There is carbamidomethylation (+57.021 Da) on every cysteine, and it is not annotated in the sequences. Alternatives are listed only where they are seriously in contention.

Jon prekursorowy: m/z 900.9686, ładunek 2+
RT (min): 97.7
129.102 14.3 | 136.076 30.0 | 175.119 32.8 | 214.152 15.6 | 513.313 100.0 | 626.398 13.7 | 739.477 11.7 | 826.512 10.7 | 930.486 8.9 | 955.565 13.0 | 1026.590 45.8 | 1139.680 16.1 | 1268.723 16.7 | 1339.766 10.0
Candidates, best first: {"SADSTAELAESLIPQIR": "99%"}
Chemical formula: C76H129N21O29
Monoisotopic mass: 1799.9265 Da
Intensity explained: 80%
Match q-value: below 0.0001
Order taken from the database: S1-T5, P14-I16
Explained peaks:
129.102 14.3 <unassigned> | 136.076 30.0 <unassigned> | 175.119 32.8 <y1> | 214.152 15.6 <unassigned> | 513.313 100.0 <y4> | 626.398 13.7 <y5> | 739.477 11.7 <y6> | 826.512 10.7 <y7> | 930.486 8.9 <unassigned> | 955.565 13.0 <y8> | 1026.590 45.8 <y9> | 1139.680 16.1 <y10> | 1268.723 16.7 <y11> | 1339.766 10.0 <y12>

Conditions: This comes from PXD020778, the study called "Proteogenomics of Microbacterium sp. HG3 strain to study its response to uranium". The sample derives from Microbacterium sp. Sample conditions: strain: HG3. Cleaved with trypsin. The spectra were recorded on Q Exactive HF.